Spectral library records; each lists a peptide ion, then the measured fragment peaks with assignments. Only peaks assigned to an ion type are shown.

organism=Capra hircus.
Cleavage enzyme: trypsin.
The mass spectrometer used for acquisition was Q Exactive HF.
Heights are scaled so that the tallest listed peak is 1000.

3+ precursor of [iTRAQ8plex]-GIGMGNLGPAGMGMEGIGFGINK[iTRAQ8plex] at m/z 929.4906
104.05 | 243 imm. M / 143.12 | 88 int. IG-CO / 161.08 | 118 int. GM-CO / 169.10 | 102 int. PA / 171.11 | 67 int. IG
189.07 | 193 int. GM / 226.12 | 385 int. GPA / 228.14 | 100 int. NL / 246.09 | 69 int. GMG / 283.14 | 113 int. GPAG
318.11 | 107 int. GME / 362.23 | 319 b1 / 375.13 | 79 int. GMEG / 447.32 | 152 a2 / 451.32 | 321 y1
475.31 | 340 b2 / 532.33 | 275 b3 / 565.36 | 606 y2 / 663.37 | 217 b4 / 678.44 | 143 y3
720.40 | 129 b5 / 735.46 | 365 y4 / 806.45 | 99 a6 / 834.44 | 893 b6 / 882.53 | 154 y5
939.55 | 519 y6 / 947.53 | 607 b7 / 987.52 | 168 b8-NH3 / 1004.55 | 1000 b8 / 1109.66 | 161 y8
1144.63 | 98 a10 / 1172.64 | 86 b10 / 1173.64 | 110 b10 M+1 / 1229.66 | 218 b11 / 1238.69 | 70 y9
1360.70 | 72 b12
Assignment confidence: high

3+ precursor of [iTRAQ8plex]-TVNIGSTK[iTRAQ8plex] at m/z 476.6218
406.26 | 554 b1 / 451.31 | 732 y1 / 487.32 | 160 b2-H2O / 505.33 | 405 b2 / 552.37 | 144 y2
591.37 | 146 a3 / 619.37 | 1000 b3 / 639.39 | 121 y3 / 678.41 | 120 y4-H2O / 696.41 | 197 y4
Assignment confidence: fairly high

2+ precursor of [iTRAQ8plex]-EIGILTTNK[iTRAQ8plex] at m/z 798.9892
305.21 | 149 cleaved tag / 406.26 | 123 a1 / 434.25 | 1000 b1 / 451.32 | 185 y1 / 519.34 | 82 a2
547.34 | 235 b2 / 565.36 | 93 y2 / 586.34 | 28 b3-H2O / 604.36 | 528 b3 / 666.40 | 107 y3
689.45 | 134 a4 / 717.44 | 434 b4 / 767.45 | 137 y4 / 830.52 | 205 b5 / 880.54 | 99 y5
913.55 | 31 b6-H2O / 931.58 | 46 b6 / 993.61 | 35 y6 / 1014.62 | 35 b7-H2O / 1032.61 | 31 b7
1050.64 | 116 y7 / 1146.67 | 42 b8 / 1163.73 | 61 y8
Assignment confidence: high

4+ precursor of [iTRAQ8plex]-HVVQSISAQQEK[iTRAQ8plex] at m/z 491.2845
101.07 | 971 imm. Q / 102.05 | 161 imm. E / 110.07 | 366 imm. H / 131.08 | 214 int. SA-CO / 159.08 | 176 int. SA
173.13 | 93 int. SI-CO / 183.11 | 92 int. SI-H2O / 200.10 | 81 int. AQ / 201.12 | 71 int. SI / 221.64 | 709 b1^2
228.13 | 95 int. VQ / 271.17 | 721 b2^2 / 320.71 | 471 b3^2 / 345.71 | 109 y3-H2O^2 / 384.74 | 728 b4^2
414.27 | 172 a1 / 418.75 | 78 y4^2 / 419.25 | 1000 b5-H2O^2 / 428.25 | 715 b5^2 / 442.27 | 888 b1
451.31 | 639 y1 / 475.79 | 132 b6-H2O^2 / 513.35 | 107 a2 / 519.30 | 421 b7-H2O^2 / 528.31 | 89 b7^2
541.34 | 597 b2 / 562.34 | 125 y2-H2O / 580.36 | 245 y2 / 640.41 | 426 b3 / 691.39 | 127 y3-NH3
768.46 | 139 b4 / 837.49 | 143 b5-H2O / 855.49 | 125 b5
Assignment confidence: high